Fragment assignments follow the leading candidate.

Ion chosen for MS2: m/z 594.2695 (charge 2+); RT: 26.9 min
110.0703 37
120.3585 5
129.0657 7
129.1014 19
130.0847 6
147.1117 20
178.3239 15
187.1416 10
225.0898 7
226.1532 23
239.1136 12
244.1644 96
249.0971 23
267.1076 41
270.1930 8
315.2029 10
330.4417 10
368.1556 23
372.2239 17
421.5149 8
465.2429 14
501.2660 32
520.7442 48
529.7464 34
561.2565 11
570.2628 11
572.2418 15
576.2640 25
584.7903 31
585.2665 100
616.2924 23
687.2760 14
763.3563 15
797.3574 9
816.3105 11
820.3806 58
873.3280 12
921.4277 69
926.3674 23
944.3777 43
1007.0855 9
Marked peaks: y(1) +K (147.1117); y(2) +P (244.1644); y(3) +A (315.2029); y(4) +G (372.2239); y(5) +E (501.2660); y(6) +D (616.2924); y(7) +F (763.3563); y(8) +G (820.3806); y(9) +T (921.4277); y(10)++ +H (529.7464); b(2) +(+42.01)-SH (267.1076); b(3) +T (368.1556); b(5) +GF (572.2418); b(6) +D (687.2760); b(7) +E (816.3105); b(8) +G (873.3280); b(9) +A (944.3777); y(1)-H2O (129.1014); y(1)-NH3 (130.0847); y(2)-H2O (226.1532); y(10)-H2O++ (520.7442); b(2)-H2O (249.0971); b(9)-H2O (926.3674); a(2) (239.1136); precursor-H2O++ (585.2665); internal-GA (129.0657); imm. H (110.0703)
Top candidate: (+42.01)-SHTGFDEGAPK (99%)
Mods: acetylation on the N-terminus | Molecular formula: C51H74N14O19 | Theoretical neutral mass: 1186.5255 Da | Bonds covered: 10 of 10

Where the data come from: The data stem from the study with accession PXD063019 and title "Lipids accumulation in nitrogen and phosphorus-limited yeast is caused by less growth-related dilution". The study's record names Yarrowia lipolytica and Rhodotorula toruloides. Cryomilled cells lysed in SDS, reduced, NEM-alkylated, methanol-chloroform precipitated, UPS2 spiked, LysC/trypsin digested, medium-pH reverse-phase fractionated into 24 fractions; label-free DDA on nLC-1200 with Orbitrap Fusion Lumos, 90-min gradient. Proteins were cut into peptides with trypsin. Fragmented by HCD.